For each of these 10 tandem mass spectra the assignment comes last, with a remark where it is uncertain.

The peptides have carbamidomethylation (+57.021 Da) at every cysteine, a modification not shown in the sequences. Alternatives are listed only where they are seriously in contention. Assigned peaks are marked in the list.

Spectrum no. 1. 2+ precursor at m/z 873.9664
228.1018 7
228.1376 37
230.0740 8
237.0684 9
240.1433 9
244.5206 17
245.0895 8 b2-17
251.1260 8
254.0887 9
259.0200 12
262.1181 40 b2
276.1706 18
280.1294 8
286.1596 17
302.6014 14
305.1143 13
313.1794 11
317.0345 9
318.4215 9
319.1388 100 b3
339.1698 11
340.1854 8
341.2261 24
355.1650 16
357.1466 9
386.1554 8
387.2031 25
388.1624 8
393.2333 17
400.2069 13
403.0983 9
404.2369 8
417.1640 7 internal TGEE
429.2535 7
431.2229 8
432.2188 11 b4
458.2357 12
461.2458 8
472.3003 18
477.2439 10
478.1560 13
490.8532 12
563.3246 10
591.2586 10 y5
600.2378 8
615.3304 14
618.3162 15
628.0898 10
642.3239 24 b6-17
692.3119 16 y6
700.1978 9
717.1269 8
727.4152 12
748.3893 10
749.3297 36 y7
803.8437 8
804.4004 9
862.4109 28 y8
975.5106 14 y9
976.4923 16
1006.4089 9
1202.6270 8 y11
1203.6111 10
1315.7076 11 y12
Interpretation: FNGLLNILLGTGEEEK (99%)
Elemental formula: C78H127N19O26; Precursor mass error: -1.0 ppm; Share of listed intensity explained: 34%; Cleavages seen: 9 of 15; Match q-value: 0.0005; Protein's organism: Saccharomyces cerevisiae

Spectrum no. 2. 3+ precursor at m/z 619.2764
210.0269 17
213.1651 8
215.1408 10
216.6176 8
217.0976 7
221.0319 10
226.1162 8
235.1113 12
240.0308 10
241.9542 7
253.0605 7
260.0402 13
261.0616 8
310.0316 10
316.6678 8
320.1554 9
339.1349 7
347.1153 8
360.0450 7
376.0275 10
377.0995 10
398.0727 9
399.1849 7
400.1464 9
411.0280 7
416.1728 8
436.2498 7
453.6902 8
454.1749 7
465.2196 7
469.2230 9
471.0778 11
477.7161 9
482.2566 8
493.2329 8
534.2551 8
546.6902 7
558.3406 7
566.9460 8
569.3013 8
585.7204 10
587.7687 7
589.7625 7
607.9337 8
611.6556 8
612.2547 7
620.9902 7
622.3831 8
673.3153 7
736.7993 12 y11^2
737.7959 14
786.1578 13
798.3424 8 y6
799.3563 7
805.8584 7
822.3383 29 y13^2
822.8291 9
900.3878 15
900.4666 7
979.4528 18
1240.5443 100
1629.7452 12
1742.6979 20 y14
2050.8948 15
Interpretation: LVNGHCEFTNYMENK (90%)
Elemental formula: C79H118N22O26S2; Precursor mass error: +2.4 ppm; Share of listed intensity explained: 10%; Cleavages seen: 4 of 14; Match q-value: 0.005; Protein's organism: Saccharomyces cerevisiae

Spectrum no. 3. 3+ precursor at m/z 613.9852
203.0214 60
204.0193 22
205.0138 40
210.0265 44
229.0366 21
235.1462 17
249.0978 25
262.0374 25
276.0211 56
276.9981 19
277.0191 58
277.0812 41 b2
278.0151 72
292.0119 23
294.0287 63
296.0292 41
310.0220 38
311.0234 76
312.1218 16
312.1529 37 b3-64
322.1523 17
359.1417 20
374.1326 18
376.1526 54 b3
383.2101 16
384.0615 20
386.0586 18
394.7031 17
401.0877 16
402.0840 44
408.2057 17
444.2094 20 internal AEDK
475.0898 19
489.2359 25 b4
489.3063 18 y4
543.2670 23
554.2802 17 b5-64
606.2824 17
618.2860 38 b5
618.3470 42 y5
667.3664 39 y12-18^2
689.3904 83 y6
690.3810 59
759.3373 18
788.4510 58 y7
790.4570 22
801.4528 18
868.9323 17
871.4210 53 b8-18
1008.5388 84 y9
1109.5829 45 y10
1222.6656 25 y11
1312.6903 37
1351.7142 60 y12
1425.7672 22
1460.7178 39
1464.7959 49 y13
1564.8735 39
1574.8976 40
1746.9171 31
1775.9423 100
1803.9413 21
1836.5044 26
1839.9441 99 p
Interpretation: M(ox)EVIELTGYVAEDKVK (99%)
Elemental formula: C81H134N18O28S; Precursor mass error: +0.1 ppm; Share of listed intensity explained: 38%; Cleavages seen: 10 of 15; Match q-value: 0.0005; Protein's organism: Saccharomyces cerevisiae

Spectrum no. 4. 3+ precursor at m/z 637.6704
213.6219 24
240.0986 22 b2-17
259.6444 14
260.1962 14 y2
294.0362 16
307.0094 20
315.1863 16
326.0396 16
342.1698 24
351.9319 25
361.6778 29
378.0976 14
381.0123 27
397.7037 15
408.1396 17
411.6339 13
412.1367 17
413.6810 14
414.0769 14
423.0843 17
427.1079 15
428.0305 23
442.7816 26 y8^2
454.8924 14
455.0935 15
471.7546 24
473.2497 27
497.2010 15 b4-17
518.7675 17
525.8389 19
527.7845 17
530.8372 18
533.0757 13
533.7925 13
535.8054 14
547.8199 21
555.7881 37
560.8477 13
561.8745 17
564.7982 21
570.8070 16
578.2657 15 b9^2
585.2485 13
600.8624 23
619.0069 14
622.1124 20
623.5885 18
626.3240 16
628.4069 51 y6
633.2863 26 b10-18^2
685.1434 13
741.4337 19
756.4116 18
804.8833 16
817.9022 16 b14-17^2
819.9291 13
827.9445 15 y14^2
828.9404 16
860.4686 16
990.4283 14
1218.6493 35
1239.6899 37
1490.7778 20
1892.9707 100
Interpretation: QQEQQEQQKQPTGLLK (90%)
Elemental formula: C80H135N25O29; Precursor mass error: +1.9 ppm; Share of listed intensity explained: 15%; Cleavages seen: 5 of 15; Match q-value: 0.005; Protein's organism: Saccharomyces cerevisiae

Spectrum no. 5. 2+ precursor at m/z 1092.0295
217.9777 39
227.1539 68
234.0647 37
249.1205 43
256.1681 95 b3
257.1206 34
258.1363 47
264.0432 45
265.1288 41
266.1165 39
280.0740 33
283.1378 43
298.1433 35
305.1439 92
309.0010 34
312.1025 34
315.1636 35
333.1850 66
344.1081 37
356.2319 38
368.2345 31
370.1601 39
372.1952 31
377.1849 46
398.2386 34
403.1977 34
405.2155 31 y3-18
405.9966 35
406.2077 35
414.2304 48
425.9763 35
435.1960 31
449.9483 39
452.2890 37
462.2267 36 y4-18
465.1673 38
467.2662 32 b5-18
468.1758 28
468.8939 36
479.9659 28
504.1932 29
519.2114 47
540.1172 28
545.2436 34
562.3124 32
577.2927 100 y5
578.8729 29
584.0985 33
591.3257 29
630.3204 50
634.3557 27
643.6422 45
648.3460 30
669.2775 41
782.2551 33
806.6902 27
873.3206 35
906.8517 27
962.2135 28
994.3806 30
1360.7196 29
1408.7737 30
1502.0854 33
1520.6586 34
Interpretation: ALAQTLYAISNDDTEPGFEK (60%)

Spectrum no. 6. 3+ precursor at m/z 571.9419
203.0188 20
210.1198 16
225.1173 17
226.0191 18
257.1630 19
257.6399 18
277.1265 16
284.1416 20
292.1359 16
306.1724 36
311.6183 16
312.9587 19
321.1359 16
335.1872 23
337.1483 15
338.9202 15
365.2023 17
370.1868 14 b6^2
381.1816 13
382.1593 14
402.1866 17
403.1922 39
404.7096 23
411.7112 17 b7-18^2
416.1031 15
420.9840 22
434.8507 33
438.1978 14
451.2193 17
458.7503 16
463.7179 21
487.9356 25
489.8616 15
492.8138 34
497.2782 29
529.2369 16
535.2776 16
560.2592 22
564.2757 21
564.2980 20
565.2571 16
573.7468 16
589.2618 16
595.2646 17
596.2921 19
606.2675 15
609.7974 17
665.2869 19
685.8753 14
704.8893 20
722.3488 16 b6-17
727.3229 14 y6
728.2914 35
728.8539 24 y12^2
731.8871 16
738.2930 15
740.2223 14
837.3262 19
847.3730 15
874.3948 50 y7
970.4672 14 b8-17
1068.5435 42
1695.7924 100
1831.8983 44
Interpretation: QEKQPQTFYNTDSK (90%)
Elemental formula: C74H112N20O27; Precursor mass error: +1.9 ppm; Share of listed intensity explained: 11%; Cleavages seen: 4 of 13; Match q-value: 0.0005; Protein's organism: Saccharomyces cerevisiae

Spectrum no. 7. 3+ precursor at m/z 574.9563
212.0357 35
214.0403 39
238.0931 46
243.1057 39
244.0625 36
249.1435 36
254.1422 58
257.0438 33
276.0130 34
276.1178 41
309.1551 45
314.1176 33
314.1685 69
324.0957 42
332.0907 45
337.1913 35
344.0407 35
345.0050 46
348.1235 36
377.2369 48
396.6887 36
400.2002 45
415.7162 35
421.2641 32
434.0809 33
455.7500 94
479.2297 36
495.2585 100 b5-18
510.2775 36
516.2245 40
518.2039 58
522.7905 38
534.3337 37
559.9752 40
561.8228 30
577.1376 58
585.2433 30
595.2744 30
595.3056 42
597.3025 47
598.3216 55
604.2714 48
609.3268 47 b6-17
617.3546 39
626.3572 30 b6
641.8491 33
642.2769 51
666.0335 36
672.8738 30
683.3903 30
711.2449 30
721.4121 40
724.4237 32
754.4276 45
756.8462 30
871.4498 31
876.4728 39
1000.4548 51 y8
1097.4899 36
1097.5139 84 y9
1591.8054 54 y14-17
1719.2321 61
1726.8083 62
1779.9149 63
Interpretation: NPSTLLPTSSMFWNK (60%)

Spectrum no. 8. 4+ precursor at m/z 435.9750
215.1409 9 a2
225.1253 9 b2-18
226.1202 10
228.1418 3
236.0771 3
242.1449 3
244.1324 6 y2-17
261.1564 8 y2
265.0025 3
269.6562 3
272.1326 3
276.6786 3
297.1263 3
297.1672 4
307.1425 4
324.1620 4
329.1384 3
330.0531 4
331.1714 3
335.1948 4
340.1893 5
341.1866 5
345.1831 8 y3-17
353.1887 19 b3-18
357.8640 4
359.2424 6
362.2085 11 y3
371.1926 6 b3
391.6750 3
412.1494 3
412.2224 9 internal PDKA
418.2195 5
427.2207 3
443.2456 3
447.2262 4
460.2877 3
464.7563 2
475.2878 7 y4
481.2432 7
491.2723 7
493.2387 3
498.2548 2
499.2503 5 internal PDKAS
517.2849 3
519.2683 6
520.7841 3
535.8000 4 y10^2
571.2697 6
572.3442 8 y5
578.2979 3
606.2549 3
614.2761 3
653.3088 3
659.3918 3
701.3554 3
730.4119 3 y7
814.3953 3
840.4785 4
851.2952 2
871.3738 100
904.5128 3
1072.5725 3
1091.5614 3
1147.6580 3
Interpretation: ELQANDPDKASPLTNK (90%)
Elemental formula: C73H121N21O28; Precursor mass error: +1.1 ppm; Share of listed intensity explained: 29%; Cleavages seen: 7 of 15; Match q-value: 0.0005; Protein's organism: Saccharomyces cerevisiae

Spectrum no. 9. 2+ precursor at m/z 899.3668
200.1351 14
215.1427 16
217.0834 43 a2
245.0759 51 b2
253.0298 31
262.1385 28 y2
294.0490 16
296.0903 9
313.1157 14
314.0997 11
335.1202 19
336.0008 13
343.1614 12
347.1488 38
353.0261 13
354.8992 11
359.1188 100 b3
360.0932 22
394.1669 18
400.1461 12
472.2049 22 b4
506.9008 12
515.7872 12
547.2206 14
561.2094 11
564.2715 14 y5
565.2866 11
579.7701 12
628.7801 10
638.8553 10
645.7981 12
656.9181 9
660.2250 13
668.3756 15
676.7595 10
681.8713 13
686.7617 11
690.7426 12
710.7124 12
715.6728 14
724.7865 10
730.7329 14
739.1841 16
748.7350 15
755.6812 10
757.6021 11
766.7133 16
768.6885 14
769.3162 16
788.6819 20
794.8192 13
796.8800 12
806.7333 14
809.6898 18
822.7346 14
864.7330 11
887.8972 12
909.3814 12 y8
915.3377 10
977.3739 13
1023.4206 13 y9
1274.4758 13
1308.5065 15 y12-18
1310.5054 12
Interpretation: DENISSENSEENTSDK (90%)
Elemental formula: C68H108N20O37; Precursor mass error: +0.3 ppm; Share of listed intensity explained: 28%; Cleavages seen: 7 of 15; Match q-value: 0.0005; Protein's organism: Saccharomyces cerevisiae

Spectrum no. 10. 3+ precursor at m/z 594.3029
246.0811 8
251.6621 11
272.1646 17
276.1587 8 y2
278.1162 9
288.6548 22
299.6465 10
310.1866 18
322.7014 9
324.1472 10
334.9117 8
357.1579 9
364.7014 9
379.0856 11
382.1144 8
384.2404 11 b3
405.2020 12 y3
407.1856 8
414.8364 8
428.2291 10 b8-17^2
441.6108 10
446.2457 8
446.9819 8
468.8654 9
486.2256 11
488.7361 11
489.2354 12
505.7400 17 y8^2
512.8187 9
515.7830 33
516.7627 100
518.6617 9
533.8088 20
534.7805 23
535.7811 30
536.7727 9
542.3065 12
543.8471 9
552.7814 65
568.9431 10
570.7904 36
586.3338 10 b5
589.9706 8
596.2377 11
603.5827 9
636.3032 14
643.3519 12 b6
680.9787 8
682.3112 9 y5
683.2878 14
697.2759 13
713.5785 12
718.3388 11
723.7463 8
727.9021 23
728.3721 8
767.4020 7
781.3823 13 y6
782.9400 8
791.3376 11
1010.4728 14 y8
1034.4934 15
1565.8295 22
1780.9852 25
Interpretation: RLNTTGQTQVYNEEK (90%)
Elemental formula: C74H121N23O28; Precursor mass error: +6.6 ppm; Share of listed intensity explained: 12%; Cleavages seen: 8 of 14; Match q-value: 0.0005; Protein's organism: Saccharomyces cerevisiae

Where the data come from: The sample was taken from Saccharomyces cerevisiae. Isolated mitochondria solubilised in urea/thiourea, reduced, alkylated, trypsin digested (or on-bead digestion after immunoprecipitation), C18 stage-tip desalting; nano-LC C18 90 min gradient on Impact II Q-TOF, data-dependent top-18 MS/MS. Proteolysis was carried out with trypsin. The data come from impact II. The software merged each recognised isotope cluster into one peak at charge 1.